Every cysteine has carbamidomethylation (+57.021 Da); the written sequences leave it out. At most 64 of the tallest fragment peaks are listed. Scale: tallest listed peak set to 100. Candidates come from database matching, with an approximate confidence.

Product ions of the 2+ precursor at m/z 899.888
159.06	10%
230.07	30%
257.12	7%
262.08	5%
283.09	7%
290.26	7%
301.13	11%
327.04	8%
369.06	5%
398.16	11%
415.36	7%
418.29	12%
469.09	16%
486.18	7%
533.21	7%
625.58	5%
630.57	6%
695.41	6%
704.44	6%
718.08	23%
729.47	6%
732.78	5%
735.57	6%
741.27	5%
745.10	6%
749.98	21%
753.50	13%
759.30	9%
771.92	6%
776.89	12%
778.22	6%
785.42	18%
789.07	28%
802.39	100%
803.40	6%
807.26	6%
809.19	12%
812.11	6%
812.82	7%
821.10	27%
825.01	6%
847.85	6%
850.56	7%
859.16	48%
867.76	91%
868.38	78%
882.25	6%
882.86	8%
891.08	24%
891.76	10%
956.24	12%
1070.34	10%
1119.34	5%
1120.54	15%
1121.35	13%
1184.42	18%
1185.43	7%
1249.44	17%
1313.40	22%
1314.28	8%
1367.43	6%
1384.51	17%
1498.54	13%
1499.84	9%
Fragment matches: y_2 +DK at 262.08; y_3 +R at 418.29; y_4 +D at 533.21; y_6 +EM(ox) at 809.19; y_7 +F at 956.24; y_8 +N at 1070.34; y_9 +N at 1184.42; y_10 +E at 1313.40; y_11 +A at 1384.51; y_12 +N at 1498.54; y_12++ at 749.98; y_13++ +A at 785.42; y_14++ +A at 821.10; b_2 +SA at 159.06; b_3 +A at 230.07; b_4 +A at 301.13; b_5 +N at 415.36; b_6 +A at 486.18; b_8 +EN at 729.47; b_11 +NFE at 1119.34; y_11-NH3 at 1367.43; b_4-H2O at 283.09; b_5-NH3 at 398.16; b_6-NH3 at 469.09; b_12-NH3 at 1249.44; p-H2O++ at 891.08; p-NH3++ at 891.76; y_9 M+1 at 1185.43; y_10 M+1 at 1314.28
Candidate peptides:
* SAAANAENNFEM(ox)DRDK: 99%
Modifications: oxidation on M12
Formula: C71H111N23O30S
Bonds covered: 13 of 15
Taxon: Filifactor alocis
Observed mass: 1797.761 Da

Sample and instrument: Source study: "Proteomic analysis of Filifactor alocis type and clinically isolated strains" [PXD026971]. Taxonomy: Filifactor alocis. Plate-grown cells (FAA, anaerobic, 3 days) suspended in PBS, digested with PreOmics iST kit; nano-LC C18 (EASY-Spray) 110 min gradient, Orbitrap Fusion DDA, HCD ion trap MS/MS; pooled reference sample for Progenesis label-free quantification. Sample conditions: material: cells; medium: fastidious anaerobe agar; time: 3 days; extract: tryptic digest (PreOmics iST). Protease used: trypsin. Instrument used: Orbitrap Fusion. Fragmentation used: HCD. Fragment masses are of low resolution, good to about 0.5 m/z.